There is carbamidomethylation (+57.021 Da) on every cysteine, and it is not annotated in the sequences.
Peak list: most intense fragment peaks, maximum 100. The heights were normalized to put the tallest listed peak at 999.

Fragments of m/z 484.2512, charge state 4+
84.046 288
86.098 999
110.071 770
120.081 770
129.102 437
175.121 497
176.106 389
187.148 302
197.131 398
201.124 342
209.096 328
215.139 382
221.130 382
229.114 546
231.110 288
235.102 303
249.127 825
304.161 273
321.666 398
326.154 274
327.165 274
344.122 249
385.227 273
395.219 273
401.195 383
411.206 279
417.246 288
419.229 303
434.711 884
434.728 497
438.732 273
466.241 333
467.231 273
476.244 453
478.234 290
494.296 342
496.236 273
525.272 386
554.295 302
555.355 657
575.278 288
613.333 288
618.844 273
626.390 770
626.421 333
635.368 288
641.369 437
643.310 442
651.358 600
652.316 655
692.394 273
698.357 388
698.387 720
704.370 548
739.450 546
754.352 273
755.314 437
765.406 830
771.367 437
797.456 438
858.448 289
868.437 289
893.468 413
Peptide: FTLNPNPTGVQNPHIER
P(correct): 99%
Modifications: none
Elemental formula: C85H132N26O26
Species: Homo sapiens
Observed mass: 1932.976 Da
Stretches of unproven order: F1-T2, L3-N4, P5-T8, G9-V10
Ions assigned:
86.10  imm L/I
765.41  y(6)
249.13  b(2)
110.07  imm H
120.08  imm F
651.36  y(5)
175.12  y(1)
476.24  b(4)
893.47  y(7)
525.27  y(9)²⁺
221.13  a(2)
554.30  y(4)
868.44  b(8)-NH3
417.25  y(3)
84.05  imm E-H2O
231.11  b(2)-H2O
304.16  y(2)

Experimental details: The sample was sourced from Homo sapiens. Recorded for this sample: material: induced pluripotent stem cells; strain: 32R1-P32. The sample was digested using trypsin. Run on TripleTOF 5600.